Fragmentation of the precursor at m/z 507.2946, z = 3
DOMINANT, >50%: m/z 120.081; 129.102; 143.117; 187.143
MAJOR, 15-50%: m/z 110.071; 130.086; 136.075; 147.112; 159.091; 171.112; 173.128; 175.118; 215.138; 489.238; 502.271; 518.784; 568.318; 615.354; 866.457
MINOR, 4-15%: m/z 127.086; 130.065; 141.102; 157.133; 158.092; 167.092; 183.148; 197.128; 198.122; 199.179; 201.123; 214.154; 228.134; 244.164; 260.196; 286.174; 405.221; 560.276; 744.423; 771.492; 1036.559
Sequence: TLAVVGLGH(+57.02)IGAGAAR
Probability: 90%
Molecular formula: C66H114N22O19
Calculated monoisotopic mass: 1518.8631 Da
Share of listed intensity explained: 39%
Bond coverage: 9 of 15
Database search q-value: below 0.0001
Protein: phosphoglycerate dehydrogenase (PTTT1_LOCUS38506, A0A8J9SD13)
Protein positions: 191-206
Species: Phaeodactylum tricornutum
Precursor neutral mass: 1518.862 Da
Fragment assignments: imm. H at 110.071; y1-NH3 at 158.092; y1 at 175.118; a2 at 187.143; b2-H2O at 197.128; b2 at 215.138; int GLG at 228.134; b3 at 286.174; y8^2 at 405.221; y6 at 502.271; y11^2 at 518.784; y12^2 at 568.318; y7 at 615.354; y9 at 866.457; y11 at 1036.559

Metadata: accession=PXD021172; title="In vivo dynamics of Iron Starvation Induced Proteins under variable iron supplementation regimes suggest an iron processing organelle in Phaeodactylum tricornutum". Derived from Phaeodactylum tricornutum. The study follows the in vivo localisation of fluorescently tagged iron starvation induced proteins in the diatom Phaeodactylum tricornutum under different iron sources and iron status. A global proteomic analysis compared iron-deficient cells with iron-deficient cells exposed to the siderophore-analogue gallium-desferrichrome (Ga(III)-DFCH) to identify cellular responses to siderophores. Cleaved with trypsin. Instrument: Q Exactive Plus.